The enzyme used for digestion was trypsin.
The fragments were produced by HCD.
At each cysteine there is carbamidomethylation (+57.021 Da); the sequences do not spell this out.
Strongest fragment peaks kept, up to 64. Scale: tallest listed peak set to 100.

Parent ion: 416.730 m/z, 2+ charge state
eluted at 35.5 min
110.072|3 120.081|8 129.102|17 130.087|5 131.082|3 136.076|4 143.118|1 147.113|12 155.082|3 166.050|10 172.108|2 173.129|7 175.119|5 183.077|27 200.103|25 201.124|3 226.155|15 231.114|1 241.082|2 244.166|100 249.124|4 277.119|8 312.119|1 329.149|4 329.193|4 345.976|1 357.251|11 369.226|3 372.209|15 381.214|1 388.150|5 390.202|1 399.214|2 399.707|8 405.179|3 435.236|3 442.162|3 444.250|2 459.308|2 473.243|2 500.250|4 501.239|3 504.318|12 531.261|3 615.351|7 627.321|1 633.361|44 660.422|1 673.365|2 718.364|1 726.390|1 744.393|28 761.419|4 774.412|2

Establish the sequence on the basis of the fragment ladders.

The neutral mass is 831.445 Da for the 2+ precursor at m/z 416.730.

Start at 19.018 (water plus a proton) and follow the y series from the C-terminus:
y1 147.113: +128.095 = K
y2 244.166: +97.053 = P
y3 357.251: +113.085 = L/I
y4 504.318: +147.067 = F
y5 633.361: +129.043 = E
y6 761.419: +128.058 = Q
Remainder from the last y ion to MH+: 71.03 = A

b series, read from the N-terminus, starting from a proton (1.007):
b2 200.103: +199.096 = tentatively A + Q, order unknown
b3 329.149: +129.046 = E

AQEFLPK, calculated mass 831.449 Da, is the peptide that was matched. The masses do not tell L from I, so that choice is not read from the ladders.

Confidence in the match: 0.90
Explained peaks: y2 244.166 | y5 633.361 | y6-NH3 744.393 | b2-NH3 183.077 | b2 200.103 | y1-H2O 129.102 | y2-H2O 226.155 | y6-H2O++ 372.209 | y1 147.113 | y4 504.318 | y3 357.251 | int. EF 277.119 | imm. F 120.081 | y5-H2O 615.351 | y1-NH3 130.087 | b3 329.149 | y6 761.419 | int. EF-CO 249.124 | int. QEF 405.179 | a2 172.108 | b3-NH3 312.119 | int. EFL 390.202 | y6++ 381.214